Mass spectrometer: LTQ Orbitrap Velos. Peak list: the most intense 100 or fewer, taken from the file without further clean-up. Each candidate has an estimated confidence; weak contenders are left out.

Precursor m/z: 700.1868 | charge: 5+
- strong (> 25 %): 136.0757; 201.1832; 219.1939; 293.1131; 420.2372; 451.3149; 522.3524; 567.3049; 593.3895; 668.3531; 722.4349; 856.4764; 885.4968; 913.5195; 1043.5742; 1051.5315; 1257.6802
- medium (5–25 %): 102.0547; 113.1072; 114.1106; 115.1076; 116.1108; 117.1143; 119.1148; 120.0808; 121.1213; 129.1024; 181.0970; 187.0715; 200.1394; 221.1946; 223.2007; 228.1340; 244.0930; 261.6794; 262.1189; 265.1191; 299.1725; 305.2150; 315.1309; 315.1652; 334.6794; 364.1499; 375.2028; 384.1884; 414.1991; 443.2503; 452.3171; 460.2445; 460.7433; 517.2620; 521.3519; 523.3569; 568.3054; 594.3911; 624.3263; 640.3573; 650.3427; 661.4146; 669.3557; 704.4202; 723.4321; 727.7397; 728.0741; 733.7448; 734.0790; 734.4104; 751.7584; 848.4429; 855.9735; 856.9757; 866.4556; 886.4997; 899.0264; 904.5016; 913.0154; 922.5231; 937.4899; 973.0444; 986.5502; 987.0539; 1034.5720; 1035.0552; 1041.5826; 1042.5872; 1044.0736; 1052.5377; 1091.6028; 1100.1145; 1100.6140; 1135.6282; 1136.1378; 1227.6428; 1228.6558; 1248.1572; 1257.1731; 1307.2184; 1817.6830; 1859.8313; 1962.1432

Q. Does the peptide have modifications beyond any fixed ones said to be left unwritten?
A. Yes, record an iTRAQ 8-plex tag on the N-terminus, an iTRAQ 8-plex tag on K10 and an iTRAQ 8-plex tag on K24.

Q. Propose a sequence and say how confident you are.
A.
#1 (+304.21)-DFTPTANIDK(+304.21)LFNIAGEGVYEAAK(+304.21): 0.99

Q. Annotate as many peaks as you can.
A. 136.0757 immonium Y, 522.3524 y2, 668.3531 b3, 593.3895 y3, 451.3149 y1, 885.4968 y5, 567.3049 b2, 293.1131 internal-YE, 722.4349 y4, 856.4764 b10^2, 1043.5742 b13^2, 913.5195 b11^2+i, 420.2372 b1, 1257.6802 b18^2+i, 1051.5315 b7, 856.9757 b10^2+i, 913.0154 b11^2, 1044.0736 b13^2+i, 1257.1731 b18^2, 669.3557 b3+i, 244.0930 internal-GEG, 650.3427 b3-H2O, 886.4997 y5+i, 121.1213 reporter, 937.4899 b6, 114.1106 reporter, 113.1072 reporter, 1100.6140 b14^2+i, 866.4556 b5, 1052.5377 b7+i, 116.1108 reporter, 987.0539 b12^2+i, 187.0715 internal-GE, 523.3569 y2+i, 594.3911 y3+i, 102.0547 immonium E, 115.1076 reporter, 723.4321 y4+i, 452.3171 y1+i, 986.5502 b12^2, 305.2150 intact tag, 1041.5826 y7, 265.1191 internal-YE-CO, 443.2503 y5^2, 364.1499 internal-YEA, 1228.6558 b17^2, 228.1340 internal-NI, 384.1884 internal-PTAN, 848.4429 b5-H2O, 1307.2184 y19-H2O^2, 262.1189 internal-FN, 640.3573 a3, 1035.0552 b13-NH3^2, 261.6794 y2^2, 568.3054 b2+i, 661.4146 internal-IDK(+304.21), 1135.6282 b15^2, 315.1309 internal-AGEG, 200.1394 internal-NI-CO, 1100.1145 b14^2, 1227.6428 y9, 1034.5720 b13-H2O^2, 119.1148 reporter, 117.1143 reporter, 299.1725 internal-ANI, 414.1991 internal-ANID, 375.2028 internal-LFN, 1136.1378 b15^2+i, 1248.1572 b18-H2O^2, 1091.6028 b14-NH3^2, 904.5016 b11-NH3^2, 1042.5872 y7+i, 704.4202 y4-H2O

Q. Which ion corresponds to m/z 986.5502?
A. m/z 986.5502 corresponds to b12^2, i.e. the first 12 residues (DFTPTANIDKLF), charge 2+.

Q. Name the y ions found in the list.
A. y1, y2, y3, y4, y5, y7 and y9.

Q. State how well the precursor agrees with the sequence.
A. The theoretical m/z is 700.1876, which gives an error of -1.2 ppm.

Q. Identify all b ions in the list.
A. b1, b2, b3, b5, b6, b7, b10, b11, b12, b13, b14, b15, b17 and b18.